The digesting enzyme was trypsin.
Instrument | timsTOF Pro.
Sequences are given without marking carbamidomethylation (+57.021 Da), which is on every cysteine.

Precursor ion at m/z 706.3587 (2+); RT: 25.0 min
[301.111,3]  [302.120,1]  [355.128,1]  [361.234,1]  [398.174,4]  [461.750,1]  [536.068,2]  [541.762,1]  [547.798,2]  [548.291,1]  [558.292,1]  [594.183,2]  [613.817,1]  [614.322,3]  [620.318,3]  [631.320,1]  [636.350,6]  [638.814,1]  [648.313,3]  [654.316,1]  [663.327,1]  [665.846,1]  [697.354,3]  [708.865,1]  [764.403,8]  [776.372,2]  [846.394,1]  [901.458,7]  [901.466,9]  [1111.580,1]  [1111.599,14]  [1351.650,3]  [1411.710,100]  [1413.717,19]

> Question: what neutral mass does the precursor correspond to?
1410.703 Da = 2 × (m/z − 1.00728).

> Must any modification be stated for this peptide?
No, none to report.

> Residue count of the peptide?
A total of 12 residues.

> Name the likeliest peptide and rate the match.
{"ANDPIHQFQVSR": "99%"}

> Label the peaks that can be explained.
636.350 [y5], 764.403 [y6], 901.466 [y7], 1111.599 [y9], 613.817 [y10++], 301.111 [b3], 398.174 [b4], 648.313 [b6], 776.372 [b7], 547.798 [y9-NH3++], 620.318 [a6], 697.354 [precursor-H2O++], 1411.710 [precursor]

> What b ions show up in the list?
b3, b4, b6 and b7.

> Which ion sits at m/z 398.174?
For m/z 398.174, the assignment is b4: the first 4 residues (ANDP), charge 1+.

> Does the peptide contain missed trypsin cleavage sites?
No missed sites.

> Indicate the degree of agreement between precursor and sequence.
With a calculated m/z of 706.3575, the error comes to +1.7 ppm.